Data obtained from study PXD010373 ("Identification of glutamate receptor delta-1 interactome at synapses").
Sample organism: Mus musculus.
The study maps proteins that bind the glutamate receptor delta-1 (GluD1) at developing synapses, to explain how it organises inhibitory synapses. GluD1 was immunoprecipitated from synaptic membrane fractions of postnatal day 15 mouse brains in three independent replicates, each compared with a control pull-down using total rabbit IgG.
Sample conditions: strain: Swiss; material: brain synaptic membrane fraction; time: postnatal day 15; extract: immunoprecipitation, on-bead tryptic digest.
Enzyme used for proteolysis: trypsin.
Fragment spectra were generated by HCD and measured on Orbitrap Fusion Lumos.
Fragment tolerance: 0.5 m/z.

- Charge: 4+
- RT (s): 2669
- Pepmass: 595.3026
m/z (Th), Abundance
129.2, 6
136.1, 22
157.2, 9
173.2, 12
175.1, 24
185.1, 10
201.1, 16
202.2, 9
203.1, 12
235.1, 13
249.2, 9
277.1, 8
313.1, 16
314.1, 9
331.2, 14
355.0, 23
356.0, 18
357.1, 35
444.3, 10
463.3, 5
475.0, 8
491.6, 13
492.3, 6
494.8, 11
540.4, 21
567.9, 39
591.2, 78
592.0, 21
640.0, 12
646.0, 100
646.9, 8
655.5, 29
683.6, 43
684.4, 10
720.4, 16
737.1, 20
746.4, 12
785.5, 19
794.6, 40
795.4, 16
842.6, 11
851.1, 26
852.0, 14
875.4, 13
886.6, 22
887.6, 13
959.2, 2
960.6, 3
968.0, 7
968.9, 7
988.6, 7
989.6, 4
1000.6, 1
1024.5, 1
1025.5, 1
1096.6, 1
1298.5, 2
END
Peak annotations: 136.1 imm. Y, 175.1 y1, 185.1 b2-H2O, 203.1 b2, 313.1 b3-H2O or y2-H2O, 331.2 y2 or b3, 444.3 b4, 540.4 y9++, 567.9 y14+++, 646.0 y16+++, 655.5 y11++, 683.6 y17+++ or b18+++, 737.1 y12++, 785.5 y13-H2O++, 794.6 y13++, 851.1 y14++, 875.4 b15-NH3++ or b15-H2O++, 886.6 y15++, 959.2 y16-H2O++, 968.0 y16++
Leading candidate: DSQLYALDYETLTRPHSGRR
How sure: 0.99
PTMs: none
Formula: C102H160N32O34
Monoisotopic mass: 2377.1775 Da
Error: +1.6 ppm
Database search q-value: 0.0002
Measured neutral mass: 2377.181 Da